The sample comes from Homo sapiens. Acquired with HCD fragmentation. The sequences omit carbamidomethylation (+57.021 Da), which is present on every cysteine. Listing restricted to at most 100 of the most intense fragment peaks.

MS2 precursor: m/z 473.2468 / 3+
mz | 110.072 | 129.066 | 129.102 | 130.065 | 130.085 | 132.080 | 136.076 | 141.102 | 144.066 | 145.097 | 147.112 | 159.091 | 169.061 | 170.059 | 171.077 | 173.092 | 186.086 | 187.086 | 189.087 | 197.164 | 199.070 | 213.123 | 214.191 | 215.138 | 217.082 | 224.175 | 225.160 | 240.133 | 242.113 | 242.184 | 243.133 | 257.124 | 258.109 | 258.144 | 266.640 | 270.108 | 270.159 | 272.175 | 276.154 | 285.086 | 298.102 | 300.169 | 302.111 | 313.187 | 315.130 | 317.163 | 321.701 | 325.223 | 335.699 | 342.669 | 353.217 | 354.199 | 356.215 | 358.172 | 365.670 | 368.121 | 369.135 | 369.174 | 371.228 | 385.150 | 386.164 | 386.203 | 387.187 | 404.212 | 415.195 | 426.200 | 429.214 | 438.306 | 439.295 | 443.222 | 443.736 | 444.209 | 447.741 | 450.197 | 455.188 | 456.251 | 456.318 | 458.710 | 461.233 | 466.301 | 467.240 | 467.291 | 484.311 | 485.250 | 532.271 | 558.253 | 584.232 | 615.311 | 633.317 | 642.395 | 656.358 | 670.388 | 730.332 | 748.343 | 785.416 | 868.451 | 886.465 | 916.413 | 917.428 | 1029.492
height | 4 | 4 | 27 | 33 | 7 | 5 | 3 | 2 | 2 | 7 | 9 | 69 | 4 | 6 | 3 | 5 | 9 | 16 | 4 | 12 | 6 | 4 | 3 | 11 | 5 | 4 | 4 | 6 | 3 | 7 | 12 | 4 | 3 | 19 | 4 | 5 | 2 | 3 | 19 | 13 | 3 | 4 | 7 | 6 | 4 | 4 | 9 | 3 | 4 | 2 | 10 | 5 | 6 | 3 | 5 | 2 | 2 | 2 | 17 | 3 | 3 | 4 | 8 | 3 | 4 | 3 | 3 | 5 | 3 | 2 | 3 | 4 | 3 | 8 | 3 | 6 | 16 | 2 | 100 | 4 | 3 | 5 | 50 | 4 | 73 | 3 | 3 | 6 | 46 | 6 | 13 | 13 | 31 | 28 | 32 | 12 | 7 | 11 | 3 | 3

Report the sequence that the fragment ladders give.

The precursor at m/z 473.2468 with charge 3+ has a neutral mass of 1416.719 Da.

y-ion ladder, read starting at the C-terminus, from H2O plus a proton (19.018):
y1 147.112: +128.094 = K
y2 276.154: +129.042 = E
y3 404.212: +128.058 = Q
y4 461.233: +57.021 = G
y5 532.271: +71.038 = A
y6 633.317: +101.046 = T
y7 748.343: +115.026 = D
MH+ exceeds the last y ion by 669.38, corresponding to a gap of unknown composition

b ladder from the N-terminus, baseline proton = 1.007:
b2 242.184: +241.177 = a gap, perhaps K + L/I
b3 371.228: +129.044 = E
b4 484.311: +113.083 = L/I
b5 670.388: +186.077 = W
b6 785.416: +115.028 = D
b7 886.465: +101.049 = T

From these steps alone: [241.177]ELWDTAGQEK. Read L as L or I.

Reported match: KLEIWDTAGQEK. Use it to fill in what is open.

The gap of 241.177 is KL, calculated 241.179.
The peptide's calculated mass is 1416.725 Da.

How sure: firm
Ion assignments:
internal AG: 129.066
y1-H2O: 129.102
y1-NH3: 130.085
internal TA-CO: 145.097
y1: 147.112
immonium W: 159.091
internal TA: 173.092
internal GQ: 186.086
internal DT-CO: 189.087
internal DT-H2O: 199.070
a2: 214.191
internal LE-CO: 215.138
internal DT: 217.082
b2-H2O: 224.175
b2-NH3: 225.160
b2: 242.184
internal LE: 243.133
internal AGQ: 257.124
internal QE: 258.109
y2-H2O: 258.144
y5 2+: 266.640
internal IW-CO: 272.175
y2: 276.154
internal IW: 300.169
internal WD: 302.111
internal GQE: 315.130
y6 2+: 317.163
b5 2+: 335.699
b3-H2O: 353.217
b3-NH3: 354.199
internal LEI: 356.215
internal TAGQ: 358.172
y7-H2O 2+: 365.670
b3: 371.228
internal AGQE: 386.164
y3-H2O: 386.203
y3-NH3: 387.187
y3: 404.212
internal IWD: 415.195
internal EIW: 429.214
y4-H2O: 443.222
b7 2+: 443.736
y4-NH3: 444.209
a4: 456.318
y8-H2O 2+: 458.710
y4: 461.233
b4-H2O: 466.301
precursor-H2O 3+: 467.240
b4: 484.311
y5: 532.271
y6-H2O: 615.311
y6: 633.317
a5: 642.395
b5: 670.388
y7-H2O: 730.332
y7: 748.343
b6: 785.416
b7-H2O: 868.451
b7: 886.465
y8-H2O: 916.413
y9-H2O: 1029.492